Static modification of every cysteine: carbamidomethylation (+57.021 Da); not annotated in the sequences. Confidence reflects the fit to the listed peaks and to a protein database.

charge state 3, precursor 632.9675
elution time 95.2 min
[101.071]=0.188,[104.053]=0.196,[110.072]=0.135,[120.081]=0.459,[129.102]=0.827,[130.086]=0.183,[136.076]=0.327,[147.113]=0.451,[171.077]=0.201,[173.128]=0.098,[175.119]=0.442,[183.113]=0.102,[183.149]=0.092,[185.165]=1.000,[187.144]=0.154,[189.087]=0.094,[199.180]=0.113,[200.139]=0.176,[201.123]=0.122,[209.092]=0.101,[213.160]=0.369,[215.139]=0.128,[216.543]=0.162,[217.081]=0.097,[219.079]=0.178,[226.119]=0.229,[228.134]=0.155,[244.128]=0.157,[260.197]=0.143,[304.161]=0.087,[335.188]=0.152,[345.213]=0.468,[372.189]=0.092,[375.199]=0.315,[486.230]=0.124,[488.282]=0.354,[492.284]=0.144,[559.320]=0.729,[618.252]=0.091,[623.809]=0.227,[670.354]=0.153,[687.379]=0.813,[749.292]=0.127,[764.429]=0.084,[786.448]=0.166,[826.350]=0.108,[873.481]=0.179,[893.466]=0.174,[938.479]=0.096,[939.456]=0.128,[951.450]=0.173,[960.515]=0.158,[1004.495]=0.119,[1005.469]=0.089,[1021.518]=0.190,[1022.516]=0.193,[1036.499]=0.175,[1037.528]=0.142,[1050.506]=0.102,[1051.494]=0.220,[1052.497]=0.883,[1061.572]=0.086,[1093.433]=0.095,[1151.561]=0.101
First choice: DMKDQMSTSSVQALAER
ID confidence: very strong
Share of listed intensity explained: 31%
Cleavages seen: 12 of 16
Source protein: Syntaxin-6 (STX6, O43752)
Position in protein: 101-117
Organism: Homo sapiens
Precursor neutral mass: 1895.881 Da
Order taken from the database: D1-Q5
Peak annotations: 687.38 is y6, 559.32 is y5, 175.12 is y1, 488.28 is y4, 375.20 is y3, 104.05 is imm(M), 101.07 is imm(Q), 873.48 is y8, 219.08 is a2, 786.45 is y7, 960.52 is y9, 670.35 is y6-NH3, 335.19 is y6-H2O^2, 749.29 is b6, 1093.43 is b10-H2O, 372.19 is internal-KDQ, 618.25 is b5, 304.16 is y2, 1061.57 is y10

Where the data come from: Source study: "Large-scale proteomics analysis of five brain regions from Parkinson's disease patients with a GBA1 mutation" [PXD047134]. Origin (species): Homo sapiens. Proteolysis: trypsin. These are HCD spectra acquired on Q Exactive HF.